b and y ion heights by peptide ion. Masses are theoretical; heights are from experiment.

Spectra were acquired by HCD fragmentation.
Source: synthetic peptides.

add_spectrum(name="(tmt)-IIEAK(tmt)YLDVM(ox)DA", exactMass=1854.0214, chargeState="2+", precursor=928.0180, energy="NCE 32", mass=np.array([343.2543,352.1173,456.3383,585.3809,588.8733,645.4153,656.4180,702.9288,752.4630,825.9807,883.4941,1013.6760,1176.7393,1199.6179,1270.6550,1289.8234,1399.6976,1404.8502,1503.9187,1512.7817]), abundance=np.array([19,4,8,10,11,17,4,100,31,10,19,3,3,1,2,2,2,4,1,3]), ion=["b1","y3","b2","b3","b6²⁺","b7²⁺","b4","b8²⁺","b9²⁺","b10²⁺","b11²⁺","b5","b6","y8","y9","b7","y10","b8","b9","y11"])

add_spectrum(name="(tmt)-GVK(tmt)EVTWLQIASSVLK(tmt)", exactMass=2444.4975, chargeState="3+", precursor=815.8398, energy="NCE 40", mass=np.array([287.1917,372.2626,376.2757,386.2601,436.7839,486.3181,489.3598,536.8420,537.8397,588.4282,594.3817,629.8817,675.4603,686.4236,687.4213,743.5180,750.4529,762.4922,787.4794,806.9950,833.5294,842.5135,872.5605,946.6135,971.6290,1072.6766,1074.6720,1187.7561,1258.7560,1371.8401,1373.8354,1499.8987]), abundance=np.array([5,4,82,7,34,40,62,97,4,20,6,100,27,80,10,3,100,54,5,15,72,9,18,29,15,26,17,9,11,9,2,4]), ion=["b1","b3²⁺","y1","b2","b4²⁺","b5²⁺","y2","b6²⁺","y8²⁺","y3","y9²⁺","b7²⁺","y4","b8²⁺","y10²⁺","b3","b9²⁺","y5","y12²⁺","b10²⁺","y6","b11²⁺","b4","y7","b5","b6","y8","y9","b7","b8","y10","b9"])

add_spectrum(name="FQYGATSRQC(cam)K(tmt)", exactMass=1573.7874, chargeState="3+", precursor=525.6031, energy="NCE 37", mass=np.array([276.1343,376.2757,439.1976,454.2527,504.7765,536.3064,540.2951,568.8058,650.3375,664.3650,714.3668]), abundance=np.array([20,8,2,4,9,5,7,44,100,7,6]), ion=["b2","y1","b3","y5²⁺","y6²⁺","y2","y7²⁺","y8²⁺","y9²⁺","y3","y10²⁺"])